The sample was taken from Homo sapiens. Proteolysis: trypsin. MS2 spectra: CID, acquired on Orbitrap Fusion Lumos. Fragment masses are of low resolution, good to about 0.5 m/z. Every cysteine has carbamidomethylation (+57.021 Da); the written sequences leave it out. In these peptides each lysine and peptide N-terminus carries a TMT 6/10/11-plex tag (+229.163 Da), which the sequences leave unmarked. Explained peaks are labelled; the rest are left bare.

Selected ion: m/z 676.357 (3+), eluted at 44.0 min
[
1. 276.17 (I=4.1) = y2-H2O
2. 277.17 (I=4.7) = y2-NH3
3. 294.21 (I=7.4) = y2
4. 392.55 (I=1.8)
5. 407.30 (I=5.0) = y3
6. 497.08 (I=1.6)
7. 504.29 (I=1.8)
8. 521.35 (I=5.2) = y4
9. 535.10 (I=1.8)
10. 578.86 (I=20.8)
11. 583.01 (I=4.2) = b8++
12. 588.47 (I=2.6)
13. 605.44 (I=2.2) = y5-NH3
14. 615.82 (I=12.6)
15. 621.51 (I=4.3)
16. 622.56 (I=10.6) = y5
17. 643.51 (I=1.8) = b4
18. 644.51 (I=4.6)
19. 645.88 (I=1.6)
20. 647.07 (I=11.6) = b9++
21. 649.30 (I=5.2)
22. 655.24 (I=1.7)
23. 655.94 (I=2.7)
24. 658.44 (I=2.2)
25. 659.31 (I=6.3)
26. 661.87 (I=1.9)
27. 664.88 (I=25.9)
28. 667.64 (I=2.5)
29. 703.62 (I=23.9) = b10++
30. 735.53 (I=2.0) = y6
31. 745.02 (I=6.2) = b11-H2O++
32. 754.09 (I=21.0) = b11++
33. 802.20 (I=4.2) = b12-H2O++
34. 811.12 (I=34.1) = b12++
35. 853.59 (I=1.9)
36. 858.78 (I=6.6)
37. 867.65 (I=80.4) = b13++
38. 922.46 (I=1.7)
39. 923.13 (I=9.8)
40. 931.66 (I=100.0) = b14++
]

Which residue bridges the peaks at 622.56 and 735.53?
Peak-to-peak difference 112.97; matches leucine or isoleucine (L/I), residue mass 113.08.

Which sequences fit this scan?
QTIAHQQQQLTNLQM[+15.9949] 99%

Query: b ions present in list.
b4, b8, b9, b10, b11, b12, b13 and b14.